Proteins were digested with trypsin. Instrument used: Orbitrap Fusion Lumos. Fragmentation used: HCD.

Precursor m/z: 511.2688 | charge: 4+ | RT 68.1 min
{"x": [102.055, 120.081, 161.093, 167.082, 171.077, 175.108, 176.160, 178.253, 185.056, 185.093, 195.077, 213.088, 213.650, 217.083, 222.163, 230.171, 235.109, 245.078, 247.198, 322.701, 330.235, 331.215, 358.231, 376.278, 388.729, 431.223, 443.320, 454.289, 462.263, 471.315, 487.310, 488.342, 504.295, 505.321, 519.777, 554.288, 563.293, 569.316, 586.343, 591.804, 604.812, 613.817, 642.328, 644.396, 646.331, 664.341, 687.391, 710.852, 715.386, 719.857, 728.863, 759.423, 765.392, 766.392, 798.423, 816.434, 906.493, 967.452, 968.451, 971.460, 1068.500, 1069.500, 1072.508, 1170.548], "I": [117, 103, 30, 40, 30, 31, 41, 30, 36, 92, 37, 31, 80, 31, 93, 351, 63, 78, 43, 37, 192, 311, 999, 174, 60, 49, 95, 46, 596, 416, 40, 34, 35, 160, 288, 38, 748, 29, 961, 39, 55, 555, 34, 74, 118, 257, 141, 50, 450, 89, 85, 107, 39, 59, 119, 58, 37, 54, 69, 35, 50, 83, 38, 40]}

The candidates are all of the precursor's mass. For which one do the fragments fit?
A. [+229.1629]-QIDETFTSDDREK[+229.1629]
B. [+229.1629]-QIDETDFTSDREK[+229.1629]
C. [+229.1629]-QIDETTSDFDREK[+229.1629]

Chosen: C ([+229.1629]-QIDETTSDFDREK[+229.1629]). b and y ions matched to peaks: 12 for A, 12 for B and 15 for C.

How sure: high, 99%
Annotation: {"102.055": "immonium E", "120.081": "immonium F", "217.083": "int DE-28", "230.171": "tag ion", "245.078": "int DE", "322.701": "y3-17^2", "330.235": "a1", "331.215": "y3^2", "358.231": "b1", "376.278": "y1", "388.729": "y4^2", "443.320": "a2", "454.289": "b2-17", "462.263": "y5^2", "471.315": "b2", "487.310": "y2-18", "505.321": "y2", "519.777": "y6^2", "554.288": "y7-18^2", "563.293": "y7^2", "569.316": "b3-17", "586.343": "b3", "604.812": "y8-18^2", "613.817": "y8^2", "644.396": "y3-17", "664.341": "y9^2", "687.391": "a4", "715.386": "b4", "719.857": "y10-18^2", "728.863": "y10^2", "759.423": "y4-17", "798.423": "b5-18", "816.434": "b5", "906.493": "y5-17"}